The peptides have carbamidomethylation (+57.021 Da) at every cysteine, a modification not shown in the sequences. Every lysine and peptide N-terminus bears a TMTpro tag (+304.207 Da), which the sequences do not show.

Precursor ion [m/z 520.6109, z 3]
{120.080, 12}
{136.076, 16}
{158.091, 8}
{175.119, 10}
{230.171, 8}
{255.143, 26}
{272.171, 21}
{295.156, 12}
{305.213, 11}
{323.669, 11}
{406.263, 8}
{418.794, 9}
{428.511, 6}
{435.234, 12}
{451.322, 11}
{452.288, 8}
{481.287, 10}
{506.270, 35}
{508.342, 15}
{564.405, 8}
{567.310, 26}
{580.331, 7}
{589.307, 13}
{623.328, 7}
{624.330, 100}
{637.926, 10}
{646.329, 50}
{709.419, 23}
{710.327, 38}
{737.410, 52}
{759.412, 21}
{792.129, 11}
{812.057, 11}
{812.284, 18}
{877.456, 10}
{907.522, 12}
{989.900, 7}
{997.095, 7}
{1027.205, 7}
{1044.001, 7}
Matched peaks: 120.080 is imm F, 136.076 is imm Y, 158.091 is y1-NH3, 175.119 is y1, 255.143 is y2-NH3, 272.171 is y2, 305.213 is tag ion, 435.234 is y3, 452.288 is b1, 506.270 is y4, 567.310 is b2, 589.307 is y5-CH4SO, 624.330 is b3, 646.329 is y6-CH4SO, 709.419 is a4, 710.327 is y6, 737.410 is b4, 759.412 is y7-CH4SO, 907.522 is b6
First choice: FDGILGM[+15.9949]AYPR, high, 99%
Modified residues: oxidation on M7; Explained intensity: 71%; Bond coverage: 10 of 10; Protein match: Cathepsin D (CTSD, P07339); Location: 195-205; Neutral mass: 1558.811 Da

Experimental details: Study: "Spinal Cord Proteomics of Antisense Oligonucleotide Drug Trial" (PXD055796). Derived from Homo sapiens. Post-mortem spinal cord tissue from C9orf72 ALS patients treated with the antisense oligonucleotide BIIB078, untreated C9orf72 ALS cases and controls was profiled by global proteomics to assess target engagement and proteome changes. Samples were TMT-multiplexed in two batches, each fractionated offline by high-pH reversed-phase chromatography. Recorded for this sample: run type: fraction series; material: spinal cord tissue; extract: high-pH reversed-phase peptide fraction; fraction: 24. Protease: trypsin. The instrument was Orbitrap Astral, and the fragmentation method was HCD.